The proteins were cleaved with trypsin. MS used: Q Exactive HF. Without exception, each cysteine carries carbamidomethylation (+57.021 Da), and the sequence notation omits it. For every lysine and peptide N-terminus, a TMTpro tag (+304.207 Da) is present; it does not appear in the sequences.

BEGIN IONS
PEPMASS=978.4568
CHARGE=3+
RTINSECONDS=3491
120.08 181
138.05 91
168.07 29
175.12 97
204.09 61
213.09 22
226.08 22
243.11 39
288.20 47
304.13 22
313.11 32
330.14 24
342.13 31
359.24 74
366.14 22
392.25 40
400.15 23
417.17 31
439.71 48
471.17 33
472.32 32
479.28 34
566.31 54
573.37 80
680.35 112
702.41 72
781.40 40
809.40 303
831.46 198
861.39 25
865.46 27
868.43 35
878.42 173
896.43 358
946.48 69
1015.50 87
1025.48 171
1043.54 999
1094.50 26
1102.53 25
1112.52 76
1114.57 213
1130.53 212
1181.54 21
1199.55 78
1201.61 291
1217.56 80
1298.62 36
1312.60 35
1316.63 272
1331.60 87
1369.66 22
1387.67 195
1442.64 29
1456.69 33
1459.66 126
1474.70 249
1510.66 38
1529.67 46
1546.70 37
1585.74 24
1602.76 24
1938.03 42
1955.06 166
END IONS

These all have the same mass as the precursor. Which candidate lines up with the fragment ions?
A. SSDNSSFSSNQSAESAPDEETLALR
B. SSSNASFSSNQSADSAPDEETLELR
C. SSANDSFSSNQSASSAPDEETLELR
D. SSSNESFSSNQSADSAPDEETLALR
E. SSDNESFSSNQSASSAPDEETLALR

Chosen: D (SSSNESFSSNQSADSAPDEETLALR). Count the b and y ions that match: 13 for A, 6 for B, 4 for C, 26 for D and 14 for E.

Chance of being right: 0.99
Assigned peaks:
ion	m/z
y1 +R	175.12
y2 +L	288.20
y3 +A	359.24
y4 +L	472.32
y5 +T	573.37
y6 +E	702.41
y7 +E	831.46
y8 +D	946.48
y9 +P	1043.54
y10 +A	1114.57
y11 +S	1201.61
y12 +D	1316.63
y13 +A	1387.67
y14 +S	1474.70
y15 +Q	1602.76
b1 +S	392.25
b2 +S	479.28
b3 +S	566.31
b4 +N	680.35
b5 +E	809.40
b6 +S	896.43
b8 +FS	1130.53
b9 +S	1217.56
b10 +N	1331.60
b11 +Q	1459.66
b12 +S	1546.70
y12-H2O	1298.62
y13-H2O	1369.66
y14-H2O	1456.69
y15-NH3	1585.74
b6-H2O	878.42
b7-H2O	1025.48
b8-H2O	1112.52
b9-H2O	1199.55
b11-NH3	1442.64
b12-NH3	1529.67
a5	781.40
a6	868.43
a8	1102.53
int(PD)	213.09
int(NQ)	243.11
int(SNQ)	330.14
int(PDE)	342.13
int(SSNQ)	417.17
int(PDEE)	471.17
immonium F	120.08